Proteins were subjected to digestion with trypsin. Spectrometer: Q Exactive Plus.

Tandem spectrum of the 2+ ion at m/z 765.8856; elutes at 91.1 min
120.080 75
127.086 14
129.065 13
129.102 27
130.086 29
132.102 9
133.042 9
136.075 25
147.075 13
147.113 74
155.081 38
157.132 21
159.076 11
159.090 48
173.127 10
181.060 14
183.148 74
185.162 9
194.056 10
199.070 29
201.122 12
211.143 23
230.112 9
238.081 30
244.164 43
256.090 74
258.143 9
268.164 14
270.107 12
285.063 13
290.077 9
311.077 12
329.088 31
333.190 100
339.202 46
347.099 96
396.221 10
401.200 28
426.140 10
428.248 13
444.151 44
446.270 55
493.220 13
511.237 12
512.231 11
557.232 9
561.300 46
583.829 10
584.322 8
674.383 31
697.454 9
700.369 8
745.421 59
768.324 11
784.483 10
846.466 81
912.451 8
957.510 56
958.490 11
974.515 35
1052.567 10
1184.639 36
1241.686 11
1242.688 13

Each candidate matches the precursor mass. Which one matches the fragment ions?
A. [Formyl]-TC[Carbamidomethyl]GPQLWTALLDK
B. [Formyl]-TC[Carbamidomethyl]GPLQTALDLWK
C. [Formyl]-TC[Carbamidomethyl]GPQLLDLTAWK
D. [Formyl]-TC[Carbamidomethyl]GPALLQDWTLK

B
Match counts for b and y ions: 6 for A, 13 for B, 7 for C and 5 for D.

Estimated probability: 0.85
Identified fragments: GP-CO internal (127.086), y1-H2O+ (129.102), y1-NH3+ (130.086), immonium C(cam) (133.042), y1+ (147.113), GP internal (155.081), immonium W (159.090), PL-CO internal (183.148), PL internal (211.143), QT internal (230.112), GPL internal (268.164), b2+ (290.077), b3-H2O+ (329.088), y2+ (333.190), PLQ internal (339.202), b3+ (347.099), GPLQ internal (396.221), TALD internal (401.200), b4-H2O+ (426.140), b4+ (444.151), y3+ (446.270), b5+ (557.232), y4+ (561.300), y10-H2O++ (583.829), y10-NH3++ (584.322), y5+ (674.383), y6+ (745.421), b7-H2O+ (768.324), y7+ (846.466), y8-NH3+ (957.510), y8+ (974.515), y11+ (1241.686), y11+ 13C (1242.688)